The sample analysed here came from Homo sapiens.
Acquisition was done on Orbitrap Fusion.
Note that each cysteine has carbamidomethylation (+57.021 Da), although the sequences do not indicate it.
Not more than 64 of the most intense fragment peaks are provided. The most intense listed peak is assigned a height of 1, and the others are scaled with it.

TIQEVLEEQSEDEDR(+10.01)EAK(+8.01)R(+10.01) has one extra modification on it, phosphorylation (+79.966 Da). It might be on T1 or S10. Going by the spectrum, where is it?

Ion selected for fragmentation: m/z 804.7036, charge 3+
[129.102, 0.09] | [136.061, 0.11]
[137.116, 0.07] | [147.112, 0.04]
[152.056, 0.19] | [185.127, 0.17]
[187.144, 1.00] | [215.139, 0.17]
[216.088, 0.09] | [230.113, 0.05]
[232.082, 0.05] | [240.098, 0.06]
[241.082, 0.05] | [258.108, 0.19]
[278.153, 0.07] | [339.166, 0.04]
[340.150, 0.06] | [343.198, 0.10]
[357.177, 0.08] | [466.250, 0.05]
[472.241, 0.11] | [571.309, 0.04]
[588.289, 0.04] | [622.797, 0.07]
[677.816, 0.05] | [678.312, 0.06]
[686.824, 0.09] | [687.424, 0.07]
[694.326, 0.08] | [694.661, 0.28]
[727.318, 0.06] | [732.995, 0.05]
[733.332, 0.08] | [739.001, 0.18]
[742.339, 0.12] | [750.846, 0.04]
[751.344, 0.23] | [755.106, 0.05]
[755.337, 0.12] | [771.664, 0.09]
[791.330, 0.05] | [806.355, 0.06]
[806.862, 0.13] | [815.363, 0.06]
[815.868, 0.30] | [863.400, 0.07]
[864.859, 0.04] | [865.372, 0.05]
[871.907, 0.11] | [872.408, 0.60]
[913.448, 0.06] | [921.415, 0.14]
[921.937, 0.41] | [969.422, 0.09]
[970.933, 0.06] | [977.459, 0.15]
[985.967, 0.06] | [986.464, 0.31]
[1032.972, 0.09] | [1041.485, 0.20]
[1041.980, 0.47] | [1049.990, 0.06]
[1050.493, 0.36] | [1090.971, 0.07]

So it is S10: TIQEVLEEQS(+79.97)EDEDR(+10.01)EAK(+8.01)R(+10.01). Checked against b2 at 215.139, b3 at 343.198 and b4 at 472.241: S10 fits, no fit for T1.

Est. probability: 99%
Fragment annotation: 185.127 y1 | 687.424 y5 | 466.250 y7^2 | 588.289 y9^2 | 864.859 y13^2 | 970.933 y15^2 | 733.332 y17^3 | 215.139 b2 | 343.198 b3 | 472.241 b4 | 571.309 b5 | 622.797 y10-H3PO4^2 | 686.824 y11-H3PO4^2 | 751.344 y12-H3PO4^2 | 791.330 y12-H2O^2 | 815.868 y13-H3PO4^2 | 872.408 y14-H3PO4^2 | 921.937 y15-H3PO4^2 | 986.464 y16-H3PO4^2 | 1050.493 y17-H3PO4^2 | 1090.971 y17-NH3^2 | 187.144 a2 | 230.113 internal QE-CO | 240.098 internal QE-H2O | 258.108 internal QE | 339.166 internal QEV-H2O | 357.177 internal QEV | 865.372 y13^2 M+1